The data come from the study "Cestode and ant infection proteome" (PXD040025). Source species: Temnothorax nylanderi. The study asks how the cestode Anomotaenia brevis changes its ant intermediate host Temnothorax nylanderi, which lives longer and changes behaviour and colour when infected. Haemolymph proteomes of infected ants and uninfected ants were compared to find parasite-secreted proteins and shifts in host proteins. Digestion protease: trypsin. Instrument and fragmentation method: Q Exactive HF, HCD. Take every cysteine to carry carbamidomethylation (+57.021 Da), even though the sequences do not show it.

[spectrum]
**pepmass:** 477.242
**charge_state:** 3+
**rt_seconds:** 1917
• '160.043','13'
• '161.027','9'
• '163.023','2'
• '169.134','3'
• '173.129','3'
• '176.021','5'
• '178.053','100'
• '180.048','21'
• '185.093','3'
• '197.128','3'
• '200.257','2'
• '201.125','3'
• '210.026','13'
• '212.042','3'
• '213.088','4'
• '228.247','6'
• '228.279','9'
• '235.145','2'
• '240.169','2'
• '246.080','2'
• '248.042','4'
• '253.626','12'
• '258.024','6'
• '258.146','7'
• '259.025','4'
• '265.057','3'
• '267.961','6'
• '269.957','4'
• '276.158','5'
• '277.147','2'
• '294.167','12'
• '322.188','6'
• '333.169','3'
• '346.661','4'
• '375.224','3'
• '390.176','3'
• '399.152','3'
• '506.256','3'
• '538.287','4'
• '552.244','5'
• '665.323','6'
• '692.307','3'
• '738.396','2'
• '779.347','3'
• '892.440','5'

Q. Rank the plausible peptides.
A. RHPDADSLYVEK
Confidence in the match: 0.99

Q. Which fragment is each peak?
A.
mz,ion
294.17,b2+
253.63,b4++
258.15,y2-H2O+
276.16,y2+
892.44,b8+
346.66,b6++
538.29,y4+
692.31,b6+
390.18,b7++
375.22,y3+
506.26,b4+
779.35,b7+
399.15,int(PDAD)
738.40,y6+

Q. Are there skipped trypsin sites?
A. n = 1; after R1.